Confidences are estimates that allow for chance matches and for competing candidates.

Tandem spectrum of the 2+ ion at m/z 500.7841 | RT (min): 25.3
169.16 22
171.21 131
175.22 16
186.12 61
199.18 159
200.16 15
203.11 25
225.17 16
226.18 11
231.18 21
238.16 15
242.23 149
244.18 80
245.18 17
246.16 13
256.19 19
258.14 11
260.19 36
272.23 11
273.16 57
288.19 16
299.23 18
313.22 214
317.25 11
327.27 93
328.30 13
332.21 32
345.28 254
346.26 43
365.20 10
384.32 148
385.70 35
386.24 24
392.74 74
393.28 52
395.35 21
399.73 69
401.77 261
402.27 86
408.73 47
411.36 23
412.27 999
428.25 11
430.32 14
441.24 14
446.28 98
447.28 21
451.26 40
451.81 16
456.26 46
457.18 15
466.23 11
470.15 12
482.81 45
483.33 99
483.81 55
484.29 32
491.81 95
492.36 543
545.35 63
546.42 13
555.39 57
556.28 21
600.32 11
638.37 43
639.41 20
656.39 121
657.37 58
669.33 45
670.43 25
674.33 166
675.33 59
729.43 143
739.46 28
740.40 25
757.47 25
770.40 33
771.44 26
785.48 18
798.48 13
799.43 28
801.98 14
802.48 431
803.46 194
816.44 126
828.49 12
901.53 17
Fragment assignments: 244.18 [y2 +PK], 345.28 [y3 +T], 446.28 [y4 +T], 545.35 [y5 +V], 273.16 [y5^2+], 674.33 [y6 +E], 802.48 [y7 +Q], 401.77 [y7^2+], 451.26 [y8^2+ +V], 199.18 [b2 +VV], 327.27 [b3 +Q], 456.26 [b4 +E], 555.39 [b5 +V], 656.39 [b6 +T], 757.47 [b7 +T], 638.37 [b6-18], 739.46 [b7-18], 171.21 [a2], 729.43 [a7], 491.81 [parent-18^2+], 447.28 [y4 iso1], 457.18 [b4 iso1], 546.42 [y5 iso1], 556.28 [b5 iso1], 675.33 [y6 iso1], 803.46 [y7 iso1]
Rank 1: VVQEVTTPK
Est. probability: 99%
Other contenders: -
PTMs: none; Elemental formula: C44H77N11O15; Theoretical neutral mass: 999.5601 Da; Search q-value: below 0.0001; Taxon: Prymnesium parvum; Order taken from the database: P8-K9

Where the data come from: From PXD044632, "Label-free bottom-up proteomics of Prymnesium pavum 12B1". organism=Prymnesium parvum. Conditions of this sample: strain: 12B1; material: lyophilized cell pellet; extract: tryptic peptides (urea/SDS lysate). Protease used: trypsin. Instrument used: Orbitrap Fusion. Fragmentation used: CID. Fragment masses are of low resolution, good to about 0.5 m/z.